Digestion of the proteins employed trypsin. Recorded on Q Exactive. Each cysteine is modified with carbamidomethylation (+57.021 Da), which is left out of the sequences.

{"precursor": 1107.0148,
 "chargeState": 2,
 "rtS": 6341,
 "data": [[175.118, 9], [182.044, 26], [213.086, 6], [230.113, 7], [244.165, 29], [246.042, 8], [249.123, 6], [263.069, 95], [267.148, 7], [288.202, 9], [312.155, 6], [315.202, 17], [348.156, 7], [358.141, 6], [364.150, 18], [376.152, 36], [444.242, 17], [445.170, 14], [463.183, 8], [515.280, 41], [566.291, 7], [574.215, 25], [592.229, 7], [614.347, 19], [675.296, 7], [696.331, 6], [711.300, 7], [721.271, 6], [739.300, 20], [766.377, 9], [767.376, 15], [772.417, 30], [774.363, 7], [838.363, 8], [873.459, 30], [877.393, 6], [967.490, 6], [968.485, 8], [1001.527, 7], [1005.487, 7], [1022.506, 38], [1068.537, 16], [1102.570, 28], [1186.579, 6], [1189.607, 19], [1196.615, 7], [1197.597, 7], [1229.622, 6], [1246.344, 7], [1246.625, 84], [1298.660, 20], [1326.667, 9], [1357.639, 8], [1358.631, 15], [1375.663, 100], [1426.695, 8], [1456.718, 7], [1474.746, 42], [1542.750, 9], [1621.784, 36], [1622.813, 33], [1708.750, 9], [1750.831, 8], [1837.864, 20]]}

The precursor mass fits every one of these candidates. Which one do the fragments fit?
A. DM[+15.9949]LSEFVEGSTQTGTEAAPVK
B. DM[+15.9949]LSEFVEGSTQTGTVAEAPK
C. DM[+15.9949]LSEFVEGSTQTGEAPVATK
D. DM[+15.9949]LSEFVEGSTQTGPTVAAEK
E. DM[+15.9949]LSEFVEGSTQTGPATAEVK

Best fit: B
Per candidate, the matched b and y ions number 18 for A, 22 for B, 17 for C, 17 for D and 17 for E.

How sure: near certain
Explained peaks:
- y2, 244.165
- y3, 315.202
- y4, 444.242
- y5, 515.280
- y6, 614.347
- y8, 772.417
- y9, 873.459
- y10, 1001.527
- y11, 1102.570
- y12, 1189.607
- y13, 1246.625
- y14, 1375.663
- y15, 1474.746
- y16, 1621.784
- y17, 1750.831
- y18, 1837.864
- b2, 263.069
- b3, 376.152
- b4, 463.183
- b5, 592.229
- b6, 739.300
- b7, 838.363
- y14-H2O, 1357.639
- y14-NH3, 1358.631
- y15-H2O, 1456.718
- b3-CH4SO, 312.155
- b3-H2O, 358.141
- b4-H2O, 445.170
- b5-H2O, 574.215
- b6-CH4SO, 675.296
- b7-CH4SO, 774.363
- a3, 348.156
- a6, 711.300
- int TQ, 230.113
- int SEF, 364.150